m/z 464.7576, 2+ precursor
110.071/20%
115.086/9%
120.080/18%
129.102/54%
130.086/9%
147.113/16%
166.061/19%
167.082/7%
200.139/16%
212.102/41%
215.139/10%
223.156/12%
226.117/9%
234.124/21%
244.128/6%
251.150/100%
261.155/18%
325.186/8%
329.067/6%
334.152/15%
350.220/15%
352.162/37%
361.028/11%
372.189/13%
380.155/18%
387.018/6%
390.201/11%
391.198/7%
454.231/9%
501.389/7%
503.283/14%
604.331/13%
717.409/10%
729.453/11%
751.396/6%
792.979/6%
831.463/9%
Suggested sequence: PNITIENK (confidence 99%)
Monoisotopic mass: 927.5025 Da
Mass error: -2.0 ppm
Matched intensity: 36%
Peptide ends: one end was not made by the enzyme
Stretches of unproven order: none
Assignments:
| m/z | ion |
|---|---|
| 129.102 | y1-H2O |
| 130.086 | y1-NH3 |
| 147.113 | y1 |
| 212.102 | b2 |
| 244.128 | y2-NH3 |
| 261.155 | y2 |
| 325.186 | b3 |
| 372.189 | y3-H2O |
| 390.201 | y3 |
| 503.283 | y4 |
| 604.331 | y5 |
| 717.409 | y6 |
| 831.463 | y7 |

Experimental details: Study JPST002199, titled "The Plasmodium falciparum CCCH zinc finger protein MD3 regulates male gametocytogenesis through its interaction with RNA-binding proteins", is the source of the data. Conditions of this sample: organism: Plasmodium falciparum. Enzyme: trypsin. Fragmentation: HCD.